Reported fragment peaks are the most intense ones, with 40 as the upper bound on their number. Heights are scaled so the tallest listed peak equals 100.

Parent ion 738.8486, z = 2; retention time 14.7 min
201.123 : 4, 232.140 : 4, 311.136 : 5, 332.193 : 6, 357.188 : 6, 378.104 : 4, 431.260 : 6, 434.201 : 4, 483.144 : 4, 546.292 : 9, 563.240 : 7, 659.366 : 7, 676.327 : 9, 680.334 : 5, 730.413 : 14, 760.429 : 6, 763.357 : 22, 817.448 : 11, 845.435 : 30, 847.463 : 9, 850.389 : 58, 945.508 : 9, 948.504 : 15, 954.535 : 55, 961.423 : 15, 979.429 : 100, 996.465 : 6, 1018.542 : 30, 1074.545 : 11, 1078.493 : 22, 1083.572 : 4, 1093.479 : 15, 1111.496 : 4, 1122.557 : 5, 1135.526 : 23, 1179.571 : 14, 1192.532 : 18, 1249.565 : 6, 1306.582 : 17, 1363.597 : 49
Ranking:
* IGGGGGVESSLESDGR, probability 0.99
PTMs: none
Formula: C58H97N19O26
Intensity explained: 55%
Bonds covered: 13 of 15
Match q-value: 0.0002
Residues the ladder does not order: S13-D14, G15-R16
Interpreted peaks: {"201.123": "int. SL", "232.140": "y2", "434.201": "y4", "563.240": "y5", "676.327": "y6", "763.357": "y7", "850.389": "y8", "961.423": "y9-H2O", "979.429": "y9", "1078.493": "y10", "1135.526": "y11", "1192.532": "y12", "1249.565": "y13", "1306.582": "y14", "1363.597": "y15"}

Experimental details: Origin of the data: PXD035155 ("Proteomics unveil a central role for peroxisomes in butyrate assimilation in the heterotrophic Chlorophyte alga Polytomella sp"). The sample derives from Polytomella sp. SAG 198.80. Digestion of the proteins employed trypsin. Tandem mass spectra were obtained on Q Exactive HF.